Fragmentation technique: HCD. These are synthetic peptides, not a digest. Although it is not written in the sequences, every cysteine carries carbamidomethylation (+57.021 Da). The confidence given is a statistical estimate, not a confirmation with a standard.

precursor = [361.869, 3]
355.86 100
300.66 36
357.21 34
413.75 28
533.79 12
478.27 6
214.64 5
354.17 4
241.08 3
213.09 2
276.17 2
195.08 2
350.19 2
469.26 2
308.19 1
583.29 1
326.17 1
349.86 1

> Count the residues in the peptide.
Residue count: 9.

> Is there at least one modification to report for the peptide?
No reportable modification.

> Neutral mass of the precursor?
It is 1082.585 Da, since (m/z − 1.00728) × 3 gives that value.

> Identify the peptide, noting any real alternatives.
QELLGDRPR (99%)

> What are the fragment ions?
214.64 (y3 2+), 241.08 (b2-NH3), 276.17 (y7 3+), 300.66 (y5 2+), 354.17 (b3-NH3), 355.86 (p-H2O 3+), 357.21 (y6 2+), 413.75 (y7 2+), 469.26 (y8-H2O 2+), 478.27 (y8 2+), 583.29 (y5-NH3)